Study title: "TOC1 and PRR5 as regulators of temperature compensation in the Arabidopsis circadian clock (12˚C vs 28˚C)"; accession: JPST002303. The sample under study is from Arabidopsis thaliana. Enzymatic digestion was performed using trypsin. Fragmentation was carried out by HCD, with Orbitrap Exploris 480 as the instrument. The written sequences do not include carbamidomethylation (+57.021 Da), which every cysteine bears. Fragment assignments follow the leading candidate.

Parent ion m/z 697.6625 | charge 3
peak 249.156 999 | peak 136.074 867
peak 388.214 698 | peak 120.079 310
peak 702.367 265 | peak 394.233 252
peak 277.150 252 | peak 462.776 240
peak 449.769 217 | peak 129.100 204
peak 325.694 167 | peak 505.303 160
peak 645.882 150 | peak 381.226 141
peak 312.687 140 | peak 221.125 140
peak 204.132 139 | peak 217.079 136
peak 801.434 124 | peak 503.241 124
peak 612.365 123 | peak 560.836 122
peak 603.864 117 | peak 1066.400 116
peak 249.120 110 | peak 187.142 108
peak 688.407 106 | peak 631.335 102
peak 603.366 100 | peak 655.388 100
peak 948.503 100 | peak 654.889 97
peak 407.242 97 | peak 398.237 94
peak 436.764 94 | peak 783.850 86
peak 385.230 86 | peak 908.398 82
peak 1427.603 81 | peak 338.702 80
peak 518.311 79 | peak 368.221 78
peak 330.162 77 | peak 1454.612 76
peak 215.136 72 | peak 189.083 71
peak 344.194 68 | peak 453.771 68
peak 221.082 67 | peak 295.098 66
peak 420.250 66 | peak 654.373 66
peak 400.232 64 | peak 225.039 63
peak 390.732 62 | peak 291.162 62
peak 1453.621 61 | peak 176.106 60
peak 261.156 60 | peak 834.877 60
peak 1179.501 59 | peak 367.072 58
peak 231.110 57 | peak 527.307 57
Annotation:
204.132  y2 +GK
291.162  y3 +S
388.214  y4 +P
503.241  y5 +D
631.335  y6 +K
702.367  y7 +A
801.434  y8 +V
948.503  y9 +F
1453.621  y13
783.850  y14^2 +I
277.150  b2 +YI
129.100  y1-H2O
249.156  a2
187.142  int. TI-CO
215.136  int. TI
221.125  int. FT-CO
231.110  int. FT-H2O
249.120  int. FT
261.156  int. IF
330.162  int. TID
120.079  Imm-F
136.074  Imm-Y
Top candidate: YIFTIDDDCFVAKDPSGK
Conf.: very strong
Could also be: none close
Modified residues: only the fixed ones
Intensity explained: 54%
Bond coverage: 11 of 17
Measured neutral mass: 2089.966 Da
Order not shown by the fragments: Y1-I2, F3-T4, D6-C9, G17-K18